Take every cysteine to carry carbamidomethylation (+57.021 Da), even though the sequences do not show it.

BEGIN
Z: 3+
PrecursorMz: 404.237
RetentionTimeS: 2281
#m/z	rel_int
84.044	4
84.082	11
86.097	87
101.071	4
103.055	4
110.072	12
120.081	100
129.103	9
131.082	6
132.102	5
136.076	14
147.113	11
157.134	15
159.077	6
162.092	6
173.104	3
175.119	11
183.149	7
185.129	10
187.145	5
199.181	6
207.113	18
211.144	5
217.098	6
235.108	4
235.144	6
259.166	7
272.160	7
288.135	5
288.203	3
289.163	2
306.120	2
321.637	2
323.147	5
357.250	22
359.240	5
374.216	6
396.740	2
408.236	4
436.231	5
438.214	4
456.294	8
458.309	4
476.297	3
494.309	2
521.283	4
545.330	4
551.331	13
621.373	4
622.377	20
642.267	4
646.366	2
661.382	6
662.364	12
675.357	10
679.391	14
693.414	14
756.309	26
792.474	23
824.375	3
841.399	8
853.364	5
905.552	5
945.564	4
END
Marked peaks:
147.113  y1 +K
357.250  y3 +PI
494.309  y4 +H
551.331  y5 +G
679.391  y6 +Q
792.474  y7 +L
396.740  y7++
905.552  y8 +L
235.108  b2 +FS
129.103  y1-H2O
476.297  y4-H2O
662.364  y6-NH3
217.098  b2-H2O
288.135  b3-H2O
207.113  a2
131.082  internal-SA-CO
157.134  internal-AL-CO
159.077  internal-SA
183.149  internal-PI-CO
185.129  internal-AL
211.144  internal-PI
272.160  internal-SAL
323.147  internal-QGH
436.231  internal-LQGH
84.044  imm Q-NH3
84.082  imm K-NH3
86.097  imm L/I
101.071  imm Q
110.072  imm H
120.081  imm F
Candidate peptides:
- FSALLQGHPIK - confident
Modifications: none
Molecular formula: C57H91N15O14
Share of listed intensity explained: 66%
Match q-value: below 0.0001
Source protein: Transketolase (FUT82_14175, A0A0B7GWV7)

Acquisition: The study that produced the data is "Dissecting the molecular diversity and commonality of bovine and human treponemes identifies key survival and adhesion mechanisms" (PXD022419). Experimental condition: organism: Treponema phagedenis; material: cell pellet. Cleaved with trypsin. Acquired on Q Exactive.